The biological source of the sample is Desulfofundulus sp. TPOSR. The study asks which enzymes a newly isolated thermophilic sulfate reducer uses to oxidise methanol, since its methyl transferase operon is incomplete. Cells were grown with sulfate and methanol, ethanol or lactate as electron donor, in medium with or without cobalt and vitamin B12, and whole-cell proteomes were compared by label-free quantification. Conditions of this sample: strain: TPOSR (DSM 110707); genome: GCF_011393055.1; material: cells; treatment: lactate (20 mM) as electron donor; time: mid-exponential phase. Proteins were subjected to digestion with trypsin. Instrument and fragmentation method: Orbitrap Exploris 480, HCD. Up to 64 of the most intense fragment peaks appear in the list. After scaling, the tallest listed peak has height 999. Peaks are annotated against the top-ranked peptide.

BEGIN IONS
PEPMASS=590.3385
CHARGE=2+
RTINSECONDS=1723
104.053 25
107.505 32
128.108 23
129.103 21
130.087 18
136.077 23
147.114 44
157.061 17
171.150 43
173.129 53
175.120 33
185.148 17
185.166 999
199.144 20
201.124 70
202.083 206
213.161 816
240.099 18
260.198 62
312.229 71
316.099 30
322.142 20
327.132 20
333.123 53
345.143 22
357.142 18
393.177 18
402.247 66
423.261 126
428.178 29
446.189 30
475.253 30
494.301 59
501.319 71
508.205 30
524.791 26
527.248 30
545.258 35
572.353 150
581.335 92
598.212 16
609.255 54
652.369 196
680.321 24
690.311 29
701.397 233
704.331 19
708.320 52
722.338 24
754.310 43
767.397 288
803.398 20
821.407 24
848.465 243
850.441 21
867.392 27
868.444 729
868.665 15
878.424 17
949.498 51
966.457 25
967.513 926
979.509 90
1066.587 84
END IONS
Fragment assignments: 147.114 y1, 260.198 y2, 423.261 y3, 494.301 y4, 581.335 y5, 652.369 y6, 767.397 y7, 868.444 y8, 967.513 y9, 1066.587 y10, 213.161 b2, 312.229 b3, 129.103 y1-18, 130.087 y1-17, 850.441 y8-18, 949.498 y9-18, 475.253 y9-18^2, 524.791 y10-18^2, 185.166 a2, 171.150 int. VV-28, 173.129 int. VT-28, 199.144 int. VV, 201.124 int. VT, 322.142 int. SAY, 345.143 int. DASA, 393.177 int. ASAY, 136.077 imm. Y
Proposed peptides:
1. LVVTDASAYLK (near certain, 99%)
Chemical formula: C54H90N12O17 | Calculated mass: 1178.6547 Da | Intensity explained: 72% | Cleavages seen: 10 of 10 | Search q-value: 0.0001 | Protein match: Iron-only hydrogenase maturation protein HydF (SAMN02745219_01261, A0A1M6ENH9) | Position in protein: 244-254 | Residues whose order the peaks leave open: none